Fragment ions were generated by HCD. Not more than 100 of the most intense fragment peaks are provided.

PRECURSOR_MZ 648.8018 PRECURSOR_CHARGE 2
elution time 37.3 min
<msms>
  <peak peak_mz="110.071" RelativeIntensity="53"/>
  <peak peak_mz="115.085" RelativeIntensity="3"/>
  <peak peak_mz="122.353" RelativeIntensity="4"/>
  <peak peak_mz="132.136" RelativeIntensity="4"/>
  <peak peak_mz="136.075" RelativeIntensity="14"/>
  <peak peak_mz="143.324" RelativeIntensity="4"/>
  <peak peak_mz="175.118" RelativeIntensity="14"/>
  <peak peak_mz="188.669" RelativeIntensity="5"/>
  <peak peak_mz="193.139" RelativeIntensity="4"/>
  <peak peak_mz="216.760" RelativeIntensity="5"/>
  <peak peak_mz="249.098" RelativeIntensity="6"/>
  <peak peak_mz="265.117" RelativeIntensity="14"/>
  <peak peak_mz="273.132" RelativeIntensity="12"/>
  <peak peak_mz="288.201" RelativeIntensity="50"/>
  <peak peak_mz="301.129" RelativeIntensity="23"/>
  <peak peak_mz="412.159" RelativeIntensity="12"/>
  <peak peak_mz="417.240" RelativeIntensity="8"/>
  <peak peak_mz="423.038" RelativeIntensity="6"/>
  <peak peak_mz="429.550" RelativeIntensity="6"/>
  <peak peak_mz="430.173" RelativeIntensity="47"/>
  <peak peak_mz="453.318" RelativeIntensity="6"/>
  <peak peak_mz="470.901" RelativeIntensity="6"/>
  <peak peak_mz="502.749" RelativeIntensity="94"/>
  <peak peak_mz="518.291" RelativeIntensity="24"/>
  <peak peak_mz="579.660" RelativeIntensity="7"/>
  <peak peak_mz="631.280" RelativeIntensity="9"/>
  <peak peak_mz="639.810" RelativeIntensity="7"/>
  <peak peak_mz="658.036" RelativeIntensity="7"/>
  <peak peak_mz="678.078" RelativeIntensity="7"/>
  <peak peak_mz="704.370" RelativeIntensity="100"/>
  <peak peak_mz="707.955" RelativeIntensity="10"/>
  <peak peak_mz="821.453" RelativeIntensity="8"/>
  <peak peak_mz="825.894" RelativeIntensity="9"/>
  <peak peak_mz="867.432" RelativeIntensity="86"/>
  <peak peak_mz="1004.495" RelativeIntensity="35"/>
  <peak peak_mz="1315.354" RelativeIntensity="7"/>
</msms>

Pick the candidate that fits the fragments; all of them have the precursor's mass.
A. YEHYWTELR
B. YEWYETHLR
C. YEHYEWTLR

Candidate A. Matched b and y ions: 9 for A, 4 for B and 7 for C.

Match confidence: high, 99%
Peaks accounted for: {"110.07": "imm. H", "136.08": "imm. Y", "175.12": "y1", "265.12": "a2", "273.13": "internal-HY-CO", "288.20": "y2", "301.13": "internal-HY", "412.16": "b3-H2O", "417.24": "y3", "430.17": "b3", "502.75": "y7 2+", "518.29": "y4", "704.37": "y5", "867.43": "y6", "1004.50": "y7"}